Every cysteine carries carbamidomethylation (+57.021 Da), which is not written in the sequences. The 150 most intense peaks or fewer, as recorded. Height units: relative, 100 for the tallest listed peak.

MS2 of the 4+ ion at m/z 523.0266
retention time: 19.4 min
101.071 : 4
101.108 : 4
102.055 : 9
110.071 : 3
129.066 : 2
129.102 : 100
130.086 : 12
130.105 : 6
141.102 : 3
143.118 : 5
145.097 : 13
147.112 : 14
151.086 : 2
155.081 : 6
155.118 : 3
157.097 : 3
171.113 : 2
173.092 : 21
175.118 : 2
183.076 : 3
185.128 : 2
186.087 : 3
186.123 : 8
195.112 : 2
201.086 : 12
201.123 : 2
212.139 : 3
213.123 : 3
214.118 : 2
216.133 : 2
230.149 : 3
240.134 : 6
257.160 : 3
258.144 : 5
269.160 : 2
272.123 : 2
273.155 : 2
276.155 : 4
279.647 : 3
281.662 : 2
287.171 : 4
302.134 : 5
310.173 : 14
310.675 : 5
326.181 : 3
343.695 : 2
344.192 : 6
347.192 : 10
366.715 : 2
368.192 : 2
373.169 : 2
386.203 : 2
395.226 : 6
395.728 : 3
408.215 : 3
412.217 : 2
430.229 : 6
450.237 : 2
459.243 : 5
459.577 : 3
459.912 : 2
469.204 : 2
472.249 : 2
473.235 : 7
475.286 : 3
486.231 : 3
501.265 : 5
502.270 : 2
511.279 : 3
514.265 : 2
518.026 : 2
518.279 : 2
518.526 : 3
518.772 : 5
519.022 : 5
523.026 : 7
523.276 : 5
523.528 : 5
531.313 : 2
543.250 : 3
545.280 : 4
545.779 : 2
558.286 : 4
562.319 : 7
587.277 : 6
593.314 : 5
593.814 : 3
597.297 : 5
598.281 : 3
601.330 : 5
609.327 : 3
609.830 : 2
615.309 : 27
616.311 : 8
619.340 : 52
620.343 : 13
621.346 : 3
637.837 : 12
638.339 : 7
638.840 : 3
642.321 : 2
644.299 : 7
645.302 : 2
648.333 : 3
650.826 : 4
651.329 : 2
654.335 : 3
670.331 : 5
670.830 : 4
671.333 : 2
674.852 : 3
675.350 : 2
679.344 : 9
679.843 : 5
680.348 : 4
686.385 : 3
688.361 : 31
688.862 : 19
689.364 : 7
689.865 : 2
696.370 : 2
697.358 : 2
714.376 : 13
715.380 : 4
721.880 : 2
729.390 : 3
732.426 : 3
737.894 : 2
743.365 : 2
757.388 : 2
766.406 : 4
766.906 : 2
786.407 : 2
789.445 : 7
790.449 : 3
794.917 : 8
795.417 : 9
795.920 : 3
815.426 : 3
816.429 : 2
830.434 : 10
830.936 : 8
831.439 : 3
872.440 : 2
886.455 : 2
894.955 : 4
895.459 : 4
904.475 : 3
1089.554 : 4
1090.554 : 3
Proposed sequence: KTAEAGGVTGKGQDGIGSKAEK - confident
Modified residues: none
Molecular formula: C86H149N27O33
Mass error: -1.8 ppm
Cleavages seen: 20 of 21
Protein's organism: Homo sapiens
Order taken from the database: G12-Q13
Fragment matches: 147.112 y1, 276.155 y2, 347.192 y3, 475.286 y4, 562.319 y5, 281.662 y5(2+), 619.340 y6, 310.173 y6(2+), 732.426 y7, 366.715 y7(2+), 789.445 y8, 395.226 y8(2+), 904.475 y9, 1089.554 y11, 545.280 y11(2+), 609.327 y12(2+), 637.837 y13(2+), 688.361 y14(2+), 459.243 y14(3+), 737.894 y15(2+), 766.406 y16(2+), 794.917 y17(2+), 830.434 y18(2+), 894.955 y19(2+), 654.335 y21(3+), 230.149 b2, 430.229 b4, 501.265 b5, 558.286 b6, 279.647 b6(2+), 615.309 b7, 714.376 b8, 815.426 b9, 408.215 b9(2+), 872.440 b10, 593.314 b13(2+), 650.826 b14(2+), 679.344 b15(2+), 648.333 b21(3+), 129.102 y1-18, 130.086 y1-17, 258.144 y2-18, 601.330 y6-18, 886.455 y9-18, 786.407 y17-17(2+), 212.139 b2-18, 213.123 b2-17, 412.217 b4-18, 597.297 b7-18, 598.281 b7-17, 696.370 b8-18, 670.331 b15-18(2+), 101.108 a1, 686.385 a8, 518.526 parent-18(4+), 518.772 parent-17(4+), 523.026 parent(4+), 129.066 internal-AG, 143.118 internal-GI-28, 145.097 internal-TA-28, 155.081 internal-TA-18, 157.097 internal-GV, 171.113 internal-GI, 173.092 internal-TA, 183.076 internal-AE-18, 186.087 internal-GQ, 186.123 internal-GK, 201.086 internal-AE, 201.123 internal-VT, 214.118 internal-GGV, 216.133 internal-SK, 269.160 internal-TGK-18, 272.123 internal-AEA, 273.155 internal-GSK, 287.171 internal-TGK, 302.134 internal-TAE, 344.192 internal-TGKG, 373.169 internal-TAEA, 101.071 Q immonium, 102.055 E immonium, 130.105 y1-18 13C, 310.675 y6(2+) 13C, 395.728 y8(2+) 13C, 459.577 y14(3+) 13C, 459.912 y14(3+) 13C2, 502.270 b5 13C, 519.022 parent-17(4+) 13C, 523.276 parent(4+) 13C, 523.528 parent(4+) 13C2, 545.779 y11(2+) 13C, 593.814 b13(2+) 13C, 609.830 y12(2+) 13C, 616.311 b7 13C, 620.343 y6 13C, 621.346 y6 13C2, 638.339 y13(2+) 13C, 638.840 y13(2+) 13C2, 651.329 b14(2+) 13C, 670.830 b15-18(2+) 13C, 671.333 b15-18(2+) 13C2, 679.843 b15(2+) 13C, 680.348 b15(2+) 13C2, 688.862 y14(2+) 13C, 689.364 y14(2+) 13C2, 689.865 y14(2+) 13C3, 715.380 b8 13C, 766.906 y16(2+) 13C, 790.449 y8 13C, 795.417 y17(2+) 13C, 795.920 y17(2+) 13C2, 816.429 b9 13C, 830.936 y18(2+) 13C, 831.439 y18(2+) 13C2, 895.459 y19(2+) 13C, 1090.554 y11 13C

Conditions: Organism: Homo sapiens. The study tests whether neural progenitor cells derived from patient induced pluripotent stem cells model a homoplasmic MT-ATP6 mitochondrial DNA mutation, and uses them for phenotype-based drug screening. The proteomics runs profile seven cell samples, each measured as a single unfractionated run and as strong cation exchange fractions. Experimental condition: method: strong cation exchange fractionation; extract: strong cation exchange peptide fraction; fraction: SCX fraction 5. The enzyme used for digestion was trypsin. Note that fragmentation was by HCD.